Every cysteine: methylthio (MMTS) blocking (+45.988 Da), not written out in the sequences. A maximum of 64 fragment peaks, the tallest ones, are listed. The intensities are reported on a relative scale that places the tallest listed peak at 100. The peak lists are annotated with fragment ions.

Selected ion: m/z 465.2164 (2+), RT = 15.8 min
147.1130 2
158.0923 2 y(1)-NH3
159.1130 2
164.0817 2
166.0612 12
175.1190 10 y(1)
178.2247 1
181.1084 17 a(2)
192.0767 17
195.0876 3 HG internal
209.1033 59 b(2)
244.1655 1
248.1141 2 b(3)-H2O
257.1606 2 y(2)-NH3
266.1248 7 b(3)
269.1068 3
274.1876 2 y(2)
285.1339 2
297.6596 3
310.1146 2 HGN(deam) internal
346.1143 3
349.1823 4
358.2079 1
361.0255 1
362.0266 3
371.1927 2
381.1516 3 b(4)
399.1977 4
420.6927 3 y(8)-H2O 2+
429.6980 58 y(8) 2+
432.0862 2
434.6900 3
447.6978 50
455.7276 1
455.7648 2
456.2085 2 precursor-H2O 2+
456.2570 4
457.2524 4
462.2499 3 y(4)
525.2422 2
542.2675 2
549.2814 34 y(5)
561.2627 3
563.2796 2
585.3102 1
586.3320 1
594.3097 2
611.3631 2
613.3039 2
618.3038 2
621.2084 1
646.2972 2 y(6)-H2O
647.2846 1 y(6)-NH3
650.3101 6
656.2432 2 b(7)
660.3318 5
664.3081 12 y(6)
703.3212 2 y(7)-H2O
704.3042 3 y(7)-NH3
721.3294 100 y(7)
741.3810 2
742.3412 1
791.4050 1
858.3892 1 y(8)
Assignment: AHGN(deam)SGMVR
Estimated confidence: confident
Mods: deamidation on N4
Molecular formula: C36H60N14O13S
Calculated monoisotopic mass: 928.4185 Da
Mass error: -0.3 ppm
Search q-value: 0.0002
Organism: Mus musculus
Measured neutral mass: 928.418 Da

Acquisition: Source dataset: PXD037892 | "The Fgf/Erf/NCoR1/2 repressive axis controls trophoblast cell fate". Taxonomy: Mus musculus. Digestion protease: trypsin. The technique used to fragment the peptides was HCD.